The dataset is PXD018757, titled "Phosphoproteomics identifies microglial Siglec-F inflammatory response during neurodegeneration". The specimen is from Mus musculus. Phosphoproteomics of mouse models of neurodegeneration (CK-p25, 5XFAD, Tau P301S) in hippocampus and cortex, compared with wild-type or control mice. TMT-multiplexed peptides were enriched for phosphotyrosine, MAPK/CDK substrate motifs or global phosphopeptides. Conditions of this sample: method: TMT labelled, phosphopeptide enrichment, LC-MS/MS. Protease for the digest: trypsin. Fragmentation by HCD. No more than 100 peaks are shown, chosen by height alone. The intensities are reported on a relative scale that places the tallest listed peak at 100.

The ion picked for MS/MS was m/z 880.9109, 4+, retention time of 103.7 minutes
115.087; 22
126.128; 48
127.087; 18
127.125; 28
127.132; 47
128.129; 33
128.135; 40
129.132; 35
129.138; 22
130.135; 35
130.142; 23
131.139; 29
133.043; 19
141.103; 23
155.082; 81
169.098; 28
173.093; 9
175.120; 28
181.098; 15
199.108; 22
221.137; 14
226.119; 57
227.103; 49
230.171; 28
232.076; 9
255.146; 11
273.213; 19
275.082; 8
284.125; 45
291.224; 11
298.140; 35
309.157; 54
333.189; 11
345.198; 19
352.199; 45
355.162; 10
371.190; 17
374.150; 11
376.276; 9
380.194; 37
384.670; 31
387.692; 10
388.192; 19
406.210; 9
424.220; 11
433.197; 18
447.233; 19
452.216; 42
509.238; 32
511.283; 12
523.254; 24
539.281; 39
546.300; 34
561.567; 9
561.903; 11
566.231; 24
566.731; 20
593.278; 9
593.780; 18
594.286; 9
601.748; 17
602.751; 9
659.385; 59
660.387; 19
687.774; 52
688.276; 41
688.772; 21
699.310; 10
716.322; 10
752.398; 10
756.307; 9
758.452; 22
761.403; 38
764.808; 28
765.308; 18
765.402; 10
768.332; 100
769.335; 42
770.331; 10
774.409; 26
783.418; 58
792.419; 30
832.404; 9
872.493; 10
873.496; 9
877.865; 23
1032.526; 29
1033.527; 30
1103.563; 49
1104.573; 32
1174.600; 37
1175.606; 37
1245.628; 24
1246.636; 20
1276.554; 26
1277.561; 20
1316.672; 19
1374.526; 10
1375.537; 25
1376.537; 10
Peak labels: y1 at 175.120, y3 at 333.189, y4 at 447.233, y5 at 546.300, y6 at 659.385, y7 at 758.452, y8 at 872.493, y9 at 1032.526, y10 at 1103.563, y11 at 1174.600, y12 at 1245.628, y13 at 1316.672, b1 at 345.198, b3 at 539.281, b4 at 699.310, b8(2+) at 566.231, b9(2+) at 601.748, b11 at 1374.526, b11(2+) at 687.774, b13(2+) at 764.808, b5-H3PO4 at 768.332, b5-H3PO4(2+) at 384.670, b6-H3PO4(2+) at 433.197, b11-H3PO4 at 1276.554, a3 at 511.283, internal PGA at 226.119, internal GPE at 284.125, internal PEA at 298.140, internal PGPG at 309.157, internal AGPE at 355.162, internal C(cam)NV at 374.150, internal PGPGA at 380.194, internal PAGPE at 452.216, internal PPAAGD at 509.238, internal PAGPEA at 523.254, immonium C(cam) at 133.043, intact tag at 230.171, reporter ion at 126.128, reporter ion at 127.125, reporter ion at 127.132, reporter ion at 128.129, reporter ion at 128.135, reporter ion at 129.132, reporter ion at 129.138, reporter ion at 130.135, reporter ion at 130.142, reporter ion at 131.139, b8(2+) 13C at 566.731, y6 13C at 660.387, b11(2+) 13C at 688.276, b11(2+) 13C2 at 688.772, b13(2+) 13C at 765.308, b5-H3PO4 13C at 769.335, y8 13C at 873.496, y9 13C at 1033.527, y10 13C at 1104.573, y11 13C at 1175.606, y12 13C at 1246.636, b11-H3PO4 13C at 1277.561
Proposed peptide: (tmt)-DGHC(cam)S(ph)PPAAGDPGPGAPAGPEAAAAC(cam)NVIVNGTR, 99%
PTMs: a TMT 6/10/11-plex tag on the N-terminus, carbamidomethylation on C4, phosphorylation on S5 and carbamidomethylation on C26
Chemical formula: C140[13C]4H228N44[15N]O52PS2
Theoretical neutral mass: 3519.5864 Da
Precursor error: +8.0 ppm
Bond coverage: 19 of 33
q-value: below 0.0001
Protein match: Sine oculis-binding protein homolog (Sobp, Q0P5V2)
Residues: 690-723
Organism: Mus musculus